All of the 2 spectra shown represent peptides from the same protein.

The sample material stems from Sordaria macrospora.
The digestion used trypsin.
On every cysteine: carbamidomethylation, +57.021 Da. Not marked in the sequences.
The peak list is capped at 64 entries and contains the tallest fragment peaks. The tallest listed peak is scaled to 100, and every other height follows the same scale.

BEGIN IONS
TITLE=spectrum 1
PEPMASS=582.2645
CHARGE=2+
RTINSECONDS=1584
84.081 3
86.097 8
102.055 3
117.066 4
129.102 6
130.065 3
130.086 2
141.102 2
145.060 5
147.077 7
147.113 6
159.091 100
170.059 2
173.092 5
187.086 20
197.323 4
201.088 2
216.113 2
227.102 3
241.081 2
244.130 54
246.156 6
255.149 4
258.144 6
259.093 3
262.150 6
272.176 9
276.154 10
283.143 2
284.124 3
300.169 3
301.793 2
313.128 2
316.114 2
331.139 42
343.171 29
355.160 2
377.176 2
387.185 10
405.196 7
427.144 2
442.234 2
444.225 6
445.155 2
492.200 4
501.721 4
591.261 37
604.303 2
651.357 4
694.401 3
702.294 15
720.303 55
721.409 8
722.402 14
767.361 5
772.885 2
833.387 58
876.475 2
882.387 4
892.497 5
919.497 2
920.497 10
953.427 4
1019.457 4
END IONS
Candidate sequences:
* SGWLEGEEEK, probability 99%
Fragment annotation:
- 147.113: y1
- 276.154: y2
- 405.196: y3
- 591.261: y5
- 720.303: y6
- 833.387: y7
- 1019.457: y8
- 145.060: b2
- 331.139: b3
- 444.225: b4
- 129.102: y1-H2O
- 130.086: y1-NH3
- 258.144: y2-H2O
- 387.185: y3-H2O
- 702.294: y6-H2O
- 501.721: y8-NH3²⁺
- 313.128: b3-H2O
- 117.066: a2
- 241.081: internal EE-H2O
- 259.093: internal EE
- 272.176: internal WL-CO
- 300.169: internal WL
- 316.114: internal EGE
- 445.155: internal EGEE
- 84.081: immonium K-NH3
- 86.097: immonium L/I
- 102.055: immonium E
- 159.091: immonium W

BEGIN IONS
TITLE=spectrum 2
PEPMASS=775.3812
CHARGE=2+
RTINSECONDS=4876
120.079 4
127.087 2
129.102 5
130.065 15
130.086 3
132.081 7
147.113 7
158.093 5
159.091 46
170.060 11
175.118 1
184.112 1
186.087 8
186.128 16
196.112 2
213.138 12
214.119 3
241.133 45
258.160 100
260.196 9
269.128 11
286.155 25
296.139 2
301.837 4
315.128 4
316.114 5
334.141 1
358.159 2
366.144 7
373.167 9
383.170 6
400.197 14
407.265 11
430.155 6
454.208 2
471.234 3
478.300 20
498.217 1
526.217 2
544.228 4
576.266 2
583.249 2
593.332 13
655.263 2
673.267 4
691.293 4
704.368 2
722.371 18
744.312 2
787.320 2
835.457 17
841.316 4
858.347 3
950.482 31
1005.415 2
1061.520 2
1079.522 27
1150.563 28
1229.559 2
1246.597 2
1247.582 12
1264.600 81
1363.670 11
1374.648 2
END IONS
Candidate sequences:
* WVNAEDIEDAFLK, probability 99%
Fragment annotation:
- 147.113: y1
- 260.196: y2
- 407.265: y3
- 478.300: y4
- 593.332: y5
- 722.371: y6
- 835.457: y7
- 950.482: y8
- 1079.522: y9
- 1150.563: y10
- 1264.600: y11
- 1363.670: y12
- 286.155: b2
- 400.197: b3
- 471.234: b4
- 129.102: y1-H2O
- 130.086: y1-NH3
- 1061.520: y9-H2O
- 1246.597: y11-H2O
- 1247.582: y11-NH3
- 383.170: b3-NH3
- 454.208: b4-NH3
- 583.249: b5-NH3
- 258.160: a2
- 158.093: internal NA-CO
- 186.087: internal NA
- 214.119: internal VN
- 315.128: internal NAE
- 316.114: internal AED
- 334.141: internal DAF
- 358.159: internal EDI
- 430.155: internal NAED
- 120.079: immonium F
- 159.091: immonium W

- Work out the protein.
  Lccl domain-containing protein (SMACR_05177, A0A8S8ZSJ7).

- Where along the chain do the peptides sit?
  WVNAEDIEDAFLK (113-125), SGWLEGEEEK (126-135).

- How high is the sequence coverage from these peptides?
  Coverage = 23/195 residues = 12%.